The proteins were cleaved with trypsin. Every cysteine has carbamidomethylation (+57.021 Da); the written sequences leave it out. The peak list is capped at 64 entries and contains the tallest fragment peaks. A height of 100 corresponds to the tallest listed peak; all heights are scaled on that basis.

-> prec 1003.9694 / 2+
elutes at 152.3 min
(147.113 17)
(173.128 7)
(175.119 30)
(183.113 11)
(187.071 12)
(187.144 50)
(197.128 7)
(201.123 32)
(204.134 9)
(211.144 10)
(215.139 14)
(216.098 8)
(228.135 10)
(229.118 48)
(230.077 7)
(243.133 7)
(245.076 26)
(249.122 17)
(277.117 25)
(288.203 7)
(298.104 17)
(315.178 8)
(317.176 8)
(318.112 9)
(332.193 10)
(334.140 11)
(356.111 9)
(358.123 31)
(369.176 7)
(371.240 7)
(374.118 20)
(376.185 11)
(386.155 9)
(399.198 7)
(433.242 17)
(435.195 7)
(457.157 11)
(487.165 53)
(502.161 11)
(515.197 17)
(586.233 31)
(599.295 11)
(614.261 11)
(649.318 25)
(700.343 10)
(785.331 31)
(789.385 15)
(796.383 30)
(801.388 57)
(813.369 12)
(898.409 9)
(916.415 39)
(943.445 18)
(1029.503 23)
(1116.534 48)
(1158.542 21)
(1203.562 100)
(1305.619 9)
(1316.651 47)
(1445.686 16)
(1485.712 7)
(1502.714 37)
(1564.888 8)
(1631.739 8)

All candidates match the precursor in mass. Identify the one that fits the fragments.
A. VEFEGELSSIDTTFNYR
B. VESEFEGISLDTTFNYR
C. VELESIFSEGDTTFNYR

A, i.e. VEFEGELSSIDTTFNYR. Matched ions (b and y): 14 for A, 8 for B and 6 for C.

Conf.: confident, 99%
Assigned peaks: 175.12 y1, 187.07 int. EG, 201.12 a2, 215.14 int. EL-CO, 229.12 b2, 243.13 int. EL, 249.12 int. TF, 277.12 int. EF, 334.14 int. FEG, 376.19 b3, 435.20 y3-NH3, 599.30 y4, 700.34 y5, 801.39 y6, 898.41 y7-H2O, 916.42 y7, 1029.50 y8, 1116.53 y9, 1203.56 y10, 1316.65 y11, 1445.69 y12, 1502.71 y13, 1631.74 y14